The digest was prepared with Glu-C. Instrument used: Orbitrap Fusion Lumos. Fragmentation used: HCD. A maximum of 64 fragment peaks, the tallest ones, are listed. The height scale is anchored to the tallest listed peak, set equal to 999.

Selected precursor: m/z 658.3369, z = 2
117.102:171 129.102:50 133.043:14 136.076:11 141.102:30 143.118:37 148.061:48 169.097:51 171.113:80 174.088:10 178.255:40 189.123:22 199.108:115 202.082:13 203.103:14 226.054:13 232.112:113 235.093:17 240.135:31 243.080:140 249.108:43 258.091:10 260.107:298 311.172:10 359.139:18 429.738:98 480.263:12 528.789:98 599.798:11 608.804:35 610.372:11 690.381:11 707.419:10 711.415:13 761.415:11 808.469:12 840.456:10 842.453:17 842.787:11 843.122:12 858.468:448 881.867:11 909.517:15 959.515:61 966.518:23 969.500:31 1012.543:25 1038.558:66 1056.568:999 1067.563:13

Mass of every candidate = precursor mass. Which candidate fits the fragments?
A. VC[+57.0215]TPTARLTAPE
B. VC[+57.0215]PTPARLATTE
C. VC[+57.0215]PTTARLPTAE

B, which is VC[+57.0215]PTPARLATTE. Matched b and y ions per candidate: 7 for A, 14 for B and 9 for C.

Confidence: firm
Marked peaks:
1056.57 y10
858.47 y8
260.11 b2
199.11 internal PT
232.11 a2
528.79 y10^2+
429.74 y8^2+
171.11 internal PT-CO
1038.56 y10-H2O
959.52 y9
169.10 internal PA
148.06 y1
249.11 y2
608.80 y11^2+
141.10 internal PA-CO
966.52 b9
359.14 internal C[+57.0215]PT
203.10 internal TT
133.04 imm. C(cam)
1067.56 b10
480.26 y9^2+
599.80 y11-H2O^2+
690.38 y6
761.42 y7
258.09 internal C[+57.0215]P
840.46 y8-H2O